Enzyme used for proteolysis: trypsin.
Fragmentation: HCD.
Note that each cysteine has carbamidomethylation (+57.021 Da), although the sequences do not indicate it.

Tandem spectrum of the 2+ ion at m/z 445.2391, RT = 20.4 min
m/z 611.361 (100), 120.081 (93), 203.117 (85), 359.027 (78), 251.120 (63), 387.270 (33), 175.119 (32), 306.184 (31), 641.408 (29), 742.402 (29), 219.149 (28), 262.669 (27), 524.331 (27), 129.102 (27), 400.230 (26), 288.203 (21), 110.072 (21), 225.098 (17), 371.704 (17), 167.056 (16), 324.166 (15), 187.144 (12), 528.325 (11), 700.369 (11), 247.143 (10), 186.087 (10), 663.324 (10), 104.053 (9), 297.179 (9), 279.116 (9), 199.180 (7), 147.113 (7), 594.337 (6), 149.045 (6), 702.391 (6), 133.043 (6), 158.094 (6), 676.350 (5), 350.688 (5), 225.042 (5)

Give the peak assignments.
175.119 is y1 +R; 288.203 is y2 +I; 387.270 is y3 +V; 524.331 is y4 +H; 262.669 is y4²⁺; 611.361 is y5 +S; 306.184 is y5²⁺; 742.402 is y6 +M; 371.704 is y6²⁺; 279.116 is b2 +FM; 158.094 is y1-NH3; 594.337 is y5-NH3; 297.179 is y5-H2O²⁺; 251.120 is a2; 225.098 is internal SH; 324.166 is internal SHV; 104.053 is immonium M; 110.072 is immonium H; 120.081 is immonium F

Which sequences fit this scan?
FMSHVIR (0.99)

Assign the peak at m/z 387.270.
The peak at m/z 387.270 is the ion y3, which here means the last 3 residues (VIR), charge 1+.